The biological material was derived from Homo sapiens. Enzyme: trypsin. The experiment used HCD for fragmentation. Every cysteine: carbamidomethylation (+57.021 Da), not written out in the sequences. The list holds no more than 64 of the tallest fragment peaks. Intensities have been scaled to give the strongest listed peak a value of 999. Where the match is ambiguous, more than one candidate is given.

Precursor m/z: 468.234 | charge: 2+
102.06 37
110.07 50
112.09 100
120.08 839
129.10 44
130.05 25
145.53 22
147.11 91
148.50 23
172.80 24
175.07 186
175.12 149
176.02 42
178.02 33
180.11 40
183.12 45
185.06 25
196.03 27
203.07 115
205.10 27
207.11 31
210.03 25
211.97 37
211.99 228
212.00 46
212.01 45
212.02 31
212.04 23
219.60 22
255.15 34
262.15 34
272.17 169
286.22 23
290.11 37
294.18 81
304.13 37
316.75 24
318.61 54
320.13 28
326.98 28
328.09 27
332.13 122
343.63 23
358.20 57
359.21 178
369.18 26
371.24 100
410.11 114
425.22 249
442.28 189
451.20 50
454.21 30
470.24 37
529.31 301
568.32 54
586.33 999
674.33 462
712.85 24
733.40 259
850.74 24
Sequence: DSFGSAVPR (high, 99%)
Mods: none; Monoisotopic mass: 934.4508 Da; Intensity explained: 59%; Bond coverage: 7 of 8; Order not fixed by the main ion series: D1-S2
Annotated peaks: imm R-NH3 112.09; imm F 120.08; a2 175.07; y1 175.12; b2-H2O 185.06; b2 203.07; int. FG 205.10; y2-NH3 255.15; y2 272.17; b3-H2O 332.13; y7-H2O²⁺ 358.20; y3 371.24; y4 442.28; y5 529.31; y6-H2O 568.32; y6 586.33; y7 733.40